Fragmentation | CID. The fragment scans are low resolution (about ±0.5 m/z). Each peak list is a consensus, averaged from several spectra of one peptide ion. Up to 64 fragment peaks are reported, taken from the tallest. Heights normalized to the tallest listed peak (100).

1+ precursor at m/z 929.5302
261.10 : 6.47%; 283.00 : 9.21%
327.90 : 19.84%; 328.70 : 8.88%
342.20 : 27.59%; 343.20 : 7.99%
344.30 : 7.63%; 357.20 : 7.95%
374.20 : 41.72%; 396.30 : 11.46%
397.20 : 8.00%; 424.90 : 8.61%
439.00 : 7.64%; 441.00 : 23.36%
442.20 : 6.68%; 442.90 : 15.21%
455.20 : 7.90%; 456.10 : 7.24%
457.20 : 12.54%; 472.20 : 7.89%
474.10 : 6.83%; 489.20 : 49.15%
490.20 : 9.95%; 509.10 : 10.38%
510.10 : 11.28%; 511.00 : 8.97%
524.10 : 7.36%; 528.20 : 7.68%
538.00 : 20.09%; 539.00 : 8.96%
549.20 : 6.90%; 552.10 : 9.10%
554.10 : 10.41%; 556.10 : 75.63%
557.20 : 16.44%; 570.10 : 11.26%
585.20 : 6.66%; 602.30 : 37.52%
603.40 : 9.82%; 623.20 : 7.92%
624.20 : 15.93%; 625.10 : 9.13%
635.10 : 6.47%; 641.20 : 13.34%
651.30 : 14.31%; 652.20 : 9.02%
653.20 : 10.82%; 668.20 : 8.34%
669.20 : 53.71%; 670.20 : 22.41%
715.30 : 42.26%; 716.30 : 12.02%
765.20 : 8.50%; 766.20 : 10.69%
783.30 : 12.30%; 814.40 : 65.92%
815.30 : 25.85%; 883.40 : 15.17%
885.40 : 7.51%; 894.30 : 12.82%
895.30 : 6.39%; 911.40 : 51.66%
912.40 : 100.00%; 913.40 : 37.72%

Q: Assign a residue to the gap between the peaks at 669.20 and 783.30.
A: The residue mass of asparagine (N) is 114.04, which matches the gap of 114.10.

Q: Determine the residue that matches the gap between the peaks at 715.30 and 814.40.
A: Subtraction gives 99.10, which matches the residue mass of valine (V) (99.07).

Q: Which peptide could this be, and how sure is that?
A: DVLLDINK [99%]

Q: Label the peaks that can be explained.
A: 374.20 is y3, 489.20 is y4, 490.20 is y4 iso1, 556.10 is b5, 557.20 is b5 iso1, 602.30 is y5, 603.40 is y5 iso1, 641.20 is a6, 651.30 is b6-18, 669.20 is b6, 670.20 is b6 iso1, 715.30 is y6, 716.30 is y6 iso1, 765.20 is b7-18, 783.30 is b7, 814.40 is y7, 815.30 is y7 iso1, 911.40 is prec-18, 912.40 is prec-17

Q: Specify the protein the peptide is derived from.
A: S-(hydroxymethyl)glutathione dehydrogenase (frmA, P25437), residues 247 to 254.

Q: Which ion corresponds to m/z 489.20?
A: It is y4 at m/z 489.20: the last 4 residues (DINK), charge 1+.